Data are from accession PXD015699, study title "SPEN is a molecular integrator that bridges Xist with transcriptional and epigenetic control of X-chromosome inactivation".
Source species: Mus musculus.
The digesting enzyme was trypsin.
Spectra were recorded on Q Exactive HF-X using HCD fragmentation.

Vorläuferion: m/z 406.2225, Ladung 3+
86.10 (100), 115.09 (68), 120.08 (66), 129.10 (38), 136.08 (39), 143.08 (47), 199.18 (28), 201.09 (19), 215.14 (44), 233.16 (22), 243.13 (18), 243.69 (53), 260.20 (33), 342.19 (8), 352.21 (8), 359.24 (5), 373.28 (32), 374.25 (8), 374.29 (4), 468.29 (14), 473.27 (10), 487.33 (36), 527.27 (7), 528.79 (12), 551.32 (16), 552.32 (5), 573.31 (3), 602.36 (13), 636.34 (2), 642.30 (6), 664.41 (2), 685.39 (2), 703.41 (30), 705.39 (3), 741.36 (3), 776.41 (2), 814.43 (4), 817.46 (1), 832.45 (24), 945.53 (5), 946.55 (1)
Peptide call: AAELETDIRAK 99%
Modified residues: none
Elemental formula: C51H89N15O19
Theoretical neutral mass: 1215.6459 Da
Mass error: -0.2 ppm
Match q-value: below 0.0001
Neutral mass: 1215.646 Da
Annotated peaks: 86.10 = Imm-L/I | 115.09 = a2 | 129.10 = y1-18 | 143.08 = b2 | 201.09 = internal AE | 215.14 = internal EL-28 | 243.13 = internal EL | 352.21 = y6(2+) | 374.25 = y3 | 473.27 = y8(2+) | 487.33 = y4 | 528.79 = y9-18(2+) | 573.31 = y10(2+) | 602.36 = y5 | 685.39 = y6-18 | 703.41 = y6 | 832.45 = y7 | 945.53 = y8